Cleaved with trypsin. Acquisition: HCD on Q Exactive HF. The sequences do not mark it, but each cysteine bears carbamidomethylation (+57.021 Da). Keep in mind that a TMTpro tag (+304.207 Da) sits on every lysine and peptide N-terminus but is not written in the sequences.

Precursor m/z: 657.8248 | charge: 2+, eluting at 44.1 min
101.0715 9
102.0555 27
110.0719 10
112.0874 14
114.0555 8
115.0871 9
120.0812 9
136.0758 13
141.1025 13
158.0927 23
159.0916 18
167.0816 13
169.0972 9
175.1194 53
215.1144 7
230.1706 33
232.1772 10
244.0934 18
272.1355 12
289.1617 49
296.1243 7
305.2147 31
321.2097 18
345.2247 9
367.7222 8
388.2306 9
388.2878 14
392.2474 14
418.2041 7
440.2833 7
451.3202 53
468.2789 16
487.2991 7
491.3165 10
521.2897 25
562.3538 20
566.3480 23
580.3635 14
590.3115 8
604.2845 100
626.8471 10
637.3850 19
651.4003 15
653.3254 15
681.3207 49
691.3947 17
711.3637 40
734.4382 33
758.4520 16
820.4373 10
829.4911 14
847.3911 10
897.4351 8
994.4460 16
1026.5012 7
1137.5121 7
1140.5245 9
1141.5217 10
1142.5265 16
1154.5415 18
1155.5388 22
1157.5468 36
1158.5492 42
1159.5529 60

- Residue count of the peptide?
  8 residues.

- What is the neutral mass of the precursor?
  The neutral mass is 1313.635 Da, from (m/z − 1.00728) × 2.

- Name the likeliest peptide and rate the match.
  YQDWEGGR
Confidence: very strong

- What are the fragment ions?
  - y1, 175.1194
- y3, 289.1617
- y4, 418.2041
- y5, 604.2845
- b1, 468.2789
- b3, 711.3637
- b4, 897.4351
- b7, 1140.5245
- y1-NH3, 158.0927
- y2-NH3, 215.1144
- y3-NH3, 272.1355
- a1, 440.2833
- internal-EGG, 244.0934
- immonium Q, 101.0715
- immonium E, 102.0555
- immonium R-NH3, 112.0874
- immonium Y, 136.0758
- immonium W, 159.0916
- tag ion, 305.2147
- b7+i, 1141.5217

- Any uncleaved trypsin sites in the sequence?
  Missed cleavages: none.